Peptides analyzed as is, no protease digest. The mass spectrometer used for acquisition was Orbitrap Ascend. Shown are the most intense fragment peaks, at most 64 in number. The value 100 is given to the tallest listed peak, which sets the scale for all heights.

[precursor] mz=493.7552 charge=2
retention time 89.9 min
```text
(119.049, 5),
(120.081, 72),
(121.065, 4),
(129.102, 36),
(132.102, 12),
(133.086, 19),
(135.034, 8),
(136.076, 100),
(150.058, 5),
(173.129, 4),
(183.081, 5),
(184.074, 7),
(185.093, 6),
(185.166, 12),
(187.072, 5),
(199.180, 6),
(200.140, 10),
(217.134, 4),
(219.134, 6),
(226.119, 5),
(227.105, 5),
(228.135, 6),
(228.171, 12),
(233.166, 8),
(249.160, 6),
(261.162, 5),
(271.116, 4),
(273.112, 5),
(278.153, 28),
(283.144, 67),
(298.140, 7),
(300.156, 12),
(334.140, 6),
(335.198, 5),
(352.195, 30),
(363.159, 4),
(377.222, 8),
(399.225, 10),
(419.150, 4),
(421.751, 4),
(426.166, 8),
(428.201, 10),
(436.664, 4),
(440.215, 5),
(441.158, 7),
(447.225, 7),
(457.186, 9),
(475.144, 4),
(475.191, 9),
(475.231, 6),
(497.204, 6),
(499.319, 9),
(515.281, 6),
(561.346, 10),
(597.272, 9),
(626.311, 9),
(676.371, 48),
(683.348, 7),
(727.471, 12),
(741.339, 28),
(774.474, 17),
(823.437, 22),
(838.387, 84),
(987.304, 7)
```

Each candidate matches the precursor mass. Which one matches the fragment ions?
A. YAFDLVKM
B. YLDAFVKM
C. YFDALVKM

YFDALVKM, choice C. Matched b and y ions per candidate: 5 for A, 4 for B and 8 for C.

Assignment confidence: near certain, 99%
Fragment matches: imm(F) (120.081), imm(Y) (136.076), y1 (150.058), int DA (187.072), int VK (228.171), y2 (278.153), a2 (283.144), int DAL (300.156), int FDA (334.140), y3 (377.222), int DALV (399.225), b3 (426.166), int FDAL (447.225), b4 (497.204), y5 (561.346), y6 (676.371), y7 (823.437)